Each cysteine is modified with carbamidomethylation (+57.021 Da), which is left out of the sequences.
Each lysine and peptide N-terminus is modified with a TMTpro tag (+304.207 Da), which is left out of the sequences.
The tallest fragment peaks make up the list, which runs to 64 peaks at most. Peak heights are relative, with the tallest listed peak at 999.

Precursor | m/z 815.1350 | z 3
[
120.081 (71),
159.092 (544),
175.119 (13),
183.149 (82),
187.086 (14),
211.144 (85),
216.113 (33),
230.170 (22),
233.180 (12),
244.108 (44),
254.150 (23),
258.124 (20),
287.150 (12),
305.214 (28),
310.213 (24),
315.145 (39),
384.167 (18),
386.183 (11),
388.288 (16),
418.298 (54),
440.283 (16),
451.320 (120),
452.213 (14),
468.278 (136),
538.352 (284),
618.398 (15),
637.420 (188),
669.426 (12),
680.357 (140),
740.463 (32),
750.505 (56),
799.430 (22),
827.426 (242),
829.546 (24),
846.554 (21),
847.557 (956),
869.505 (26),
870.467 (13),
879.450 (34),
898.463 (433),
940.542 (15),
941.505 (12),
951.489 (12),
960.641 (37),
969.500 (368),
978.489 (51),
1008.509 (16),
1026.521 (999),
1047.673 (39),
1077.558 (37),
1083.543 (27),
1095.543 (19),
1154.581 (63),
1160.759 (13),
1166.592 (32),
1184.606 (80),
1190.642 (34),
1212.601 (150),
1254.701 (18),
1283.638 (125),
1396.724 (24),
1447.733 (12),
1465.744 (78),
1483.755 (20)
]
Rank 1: YPDFAAGWALSIPLVSK
Confidence: 0.99
Calculated monoisotopic mass: 2442.3808 Da
Mass error: +1.0 ppm
Matched intensity: 90%
Backbone bonds with an ion: 15 of 16
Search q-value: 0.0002
Taxon: Rattus norvegicus
Neutral mass: 2442.383 Da
Fragment matches:
- 451.32: y1 +K
- 538.35: y2 +S
- 637.42: y3 +V
- 750.51: y4 +L
- 847.56: y5 +P
- 960.64: y6 +I
- 1047.67: y7 +S
- 1160.76: y8 +L
- 468.28: b1 +Y
- 680.36: b3 +PD
- 827.43: b4 +F
- 898.46: b5 +A
- 969.50: b6 +A
- 1026.52: b7 +G
- 1212.60: b8 +W
- 1283.64: b9 +A
- 1396.72: b10 +L
- 1483.76: b11 +S
- 829.55: y5-H2O
- 951.49: b6-H2O
- 1008.51: b7-H2O
- 1465.74: b11-H2O
- 440.28: a1
- 799.43: a4
- 870.47: a5
- 941.51: a6
- 1184.61: a8
- 183.15: internal IP-CO
- 211.14: internal IP
- 216.11: internal GW-CO
- 244.11: internal GW
- 258.12: internal WA
- 310.21: internal PLV
- 315.15: internal AGW
- 386.18: internal AAGW
- 120.08: F immonium
- 159.09: W immonium
- 305.21: cleaved tag
Likely interfering peptide: IPPGAEASNILVGELEFLDR/3 at m/z 815.45, with y1 175.12, b4 669.43, b5 740.46, b6 869.51, b7 940.54, y8 978.49, y9 1077.56, y10 1190.64, b10 1254.70

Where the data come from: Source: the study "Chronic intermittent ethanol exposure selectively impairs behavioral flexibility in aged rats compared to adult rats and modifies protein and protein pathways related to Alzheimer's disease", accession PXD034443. Sample: Rattus norvegicus. Sample conditions: material: hippocampus; time: young adult (8 weeks old at start); tmt mix: ethanol gavage and water gavage rats; fraction: 22. The peptides come from proteins digested with trypsin. Instrument: Q Exactive HF.